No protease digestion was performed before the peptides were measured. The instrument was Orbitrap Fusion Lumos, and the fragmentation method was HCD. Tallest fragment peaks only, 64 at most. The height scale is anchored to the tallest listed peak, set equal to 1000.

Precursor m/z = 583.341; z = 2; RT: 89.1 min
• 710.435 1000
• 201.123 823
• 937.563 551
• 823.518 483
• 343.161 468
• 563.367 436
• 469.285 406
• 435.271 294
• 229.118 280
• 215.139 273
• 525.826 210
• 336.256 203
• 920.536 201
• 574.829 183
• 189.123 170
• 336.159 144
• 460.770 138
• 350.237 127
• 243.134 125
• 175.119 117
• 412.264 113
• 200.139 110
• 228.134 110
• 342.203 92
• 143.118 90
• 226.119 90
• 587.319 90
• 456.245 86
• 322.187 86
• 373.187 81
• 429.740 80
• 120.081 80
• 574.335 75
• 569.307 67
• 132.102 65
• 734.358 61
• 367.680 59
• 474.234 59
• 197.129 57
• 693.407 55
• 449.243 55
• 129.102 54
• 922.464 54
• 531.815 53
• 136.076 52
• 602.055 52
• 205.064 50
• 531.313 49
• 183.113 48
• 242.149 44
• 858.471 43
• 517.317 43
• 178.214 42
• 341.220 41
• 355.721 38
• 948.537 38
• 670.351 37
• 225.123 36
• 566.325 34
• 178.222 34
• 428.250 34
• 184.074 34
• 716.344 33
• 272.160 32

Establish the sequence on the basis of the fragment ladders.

Precursor (2+) at m/z 583.341: neutral mass 1164.667 Da.

The y-ion series, read from the C-terminus, with a start of 19.018 (water plus a proton):
y1 175.119: +156.101 = R
y2 322.187: +147.068 = F
y3 435.271: +113.084 = L/I
y4 563.367: +128.096 = K
y5 710.435: +147.068 = F
y6 823.518: +113.083 = L/I
y7 937.563: +114.045 = N
Between the last y ion and the whole peptide (MH+): 228.11 = a gap consistent with D + L/I, or E + V, or M + P

b series, N-terminal residue first, counted from a proton (1.007):
b2 229.118: +228.111 = a gap consistent with D + L/I, or E + V, or M + P
b3 343.161: +114.043 = N
b4 456.245: +113.084 = L/I

Reading, N- to C-terminus: [228.111]NLFKLFR (unresolved stretches are given as masses). L is written for L/I.

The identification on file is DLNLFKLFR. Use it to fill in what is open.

- DL: calculated 228.111, observed 228.111
Total: 1164.666 Da calculated, 1164.667 Da from the precursor.

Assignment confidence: secure, 99%
Explained peaks: 120.081 -> imm(F); 175.119 -> y1; 200.139 -> internal LN-28; 201.123 -> a2; 228.134 -> internal LN; 229.118 -> b2; 322.187 -> y2; 341.220 -> internal LNL; 343.161 -> b3; 355.721 -> y5^2; 412.264 -> y6^2; 428.250 -> a4; 435.271 -> y3; 456.245 -> b4; 460.770 -> y7-17^2; 469.285 -> y7^2; 517.317 -> y8-17^2; 525.826 -> y8^2; 563.367 -> y4; 574.335 -> prec-18^2; 574.829 -> prec-17^2; 693.407 -> y5-17; 710.435 -> y5; 823.518 -> y6; 920.536 -> y7-17; 937.563 -> y7